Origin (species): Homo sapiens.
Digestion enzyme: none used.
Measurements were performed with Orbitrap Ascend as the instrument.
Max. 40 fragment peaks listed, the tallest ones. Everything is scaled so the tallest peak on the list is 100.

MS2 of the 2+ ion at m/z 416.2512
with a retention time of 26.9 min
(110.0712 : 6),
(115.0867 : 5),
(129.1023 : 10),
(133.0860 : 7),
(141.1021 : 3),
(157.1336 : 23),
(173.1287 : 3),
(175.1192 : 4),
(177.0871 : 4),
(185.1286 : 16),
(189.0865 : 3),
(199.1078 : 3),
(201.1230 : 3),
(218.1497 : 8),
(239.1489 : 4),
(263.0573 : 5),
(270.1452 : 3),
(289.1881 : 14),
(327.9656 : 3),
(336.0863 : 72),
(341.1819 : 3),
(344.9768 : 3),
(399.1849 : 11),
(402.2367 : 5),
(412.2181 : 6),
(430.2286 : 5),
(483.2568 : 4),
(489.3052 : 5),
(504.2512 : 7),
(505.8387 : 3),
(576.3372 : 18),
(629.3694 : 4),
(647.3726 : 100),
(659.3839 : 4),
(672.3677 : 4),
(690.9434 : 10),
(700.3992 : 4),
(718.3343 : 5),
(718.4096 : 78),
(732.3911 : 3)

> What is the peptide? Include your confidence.
IAASSIAAK [secure]

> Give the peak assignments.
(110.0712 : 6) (?),
(115.0867 : 5) (?),
(129.1023 : 10) (y_1-H2O),
(133.0860 : 7) (?),
(141.1021 : 3) (?),
(157.1336 : 23) (a_2),
(173.1287 : 3) (?),
(175.1192 : 4) (?),
(177.0871 : 4) (?),
(185.1286 : 16) (b_2),
(189.0865 : 3) (?),
(199.1078 : 3) (?),
(201.1230 : 3) (y_2-NH3),
(218.1497 : 8) (y_2),
(239.1489 : 4) (?),
(263.0573 : 5) (?),
(270.1452 : 3) (?),
(289.1881 : 14) (y_3),
(327.9656 : 3) (?),
(336.0863 : 72) (?),
(341.1819 : 3) (?),
(344.9768 : 3) (?),
(399.1849 : 11) (?),
(402.2367 : 5) (a_5),
(412.2181 : 6) (b_5-H2O),
(430.2286 : 5) (b_5),
(483.2568 : 4) (?),
(489.3052 : 5) (y_5),
(504.2512 : 7) (?),
(505.8387 : 3) (?),
(576.3372 : 18) (y_6),
(629.3694 : 4) (y_7-H2O),
(647.3726 : 100) (y_7),
(659.3839 : 4) (?),
(672.3677 : 4) (?),
(690.9434 : 10) (?),
(700.3992 : 4) (y_8-H2O),
(718.3343 : 5) (?),
(718.4096 : 78) (y_8),
(732.3911 : 3) (?)

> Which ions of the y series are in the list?
y2, y3, y5, y6, y7 and y8.